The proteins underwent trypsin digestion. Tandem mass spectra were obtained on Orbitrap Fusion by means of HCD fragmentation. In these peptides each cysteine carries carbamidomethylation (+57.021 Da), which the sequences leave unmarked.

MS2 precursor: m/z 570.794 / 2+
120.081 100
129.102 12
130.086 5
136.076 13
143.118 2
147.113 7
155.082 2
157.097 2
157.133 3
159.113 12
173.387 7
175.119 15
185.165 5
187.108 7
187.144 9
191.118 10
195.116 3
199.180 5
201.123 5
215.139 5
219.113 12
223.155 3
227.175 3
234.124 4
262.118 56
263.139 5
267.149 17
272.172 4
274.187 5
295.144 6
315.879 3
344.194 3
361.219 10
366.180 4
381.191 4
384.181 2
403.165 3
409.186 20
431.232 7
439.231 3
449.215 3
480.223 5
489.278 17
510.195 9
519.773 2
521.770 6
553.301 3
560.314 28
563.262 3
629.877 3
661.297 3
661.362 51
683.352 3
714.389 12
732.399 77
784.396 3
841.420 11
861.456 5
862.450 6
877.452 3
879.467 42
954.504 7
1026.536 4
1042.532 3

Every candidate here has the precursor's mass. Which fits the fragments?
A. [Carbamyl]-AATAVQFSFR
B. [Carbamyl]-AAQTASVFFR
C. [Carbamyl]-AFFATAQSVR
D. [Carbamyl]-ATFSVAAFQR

Candidate C. Matched b and y ions stand at 2 for A, 2 for B, 12 for C and 2 for D.

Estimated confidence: 85%
Fragment annotation: y(1) +R at 175.119, y(2) +V at 274.187, y(3) +S at 361.219, y(4) +Q at 489.278, y(5) +A at 560.314, y(6) +T at 661.362, y(7) +A at 732.399, y(8) +F at 879.467, y(9) +F at 1026.536, b(2) +[Carbamyl]-AF at 262.118, b(3) +F at 409.186, b(4) +A at 480.223, y(3)-NH3 at 344.194, y(7)-H2O at 714.389, y(8)-H2O at 861.456, y(8)-H2O^2+ at 431.232, b(5)-H2O at 563.262, a(2) at 234.124, a(3) at 381.191, int SV-CO at 159.113, int SV at 187.108, int FA-CO at 191.118, int FA at 219.113, int FF-CO at 267.149, int FF at 295.144, int FFA at 366.180, imm(F) at 120.081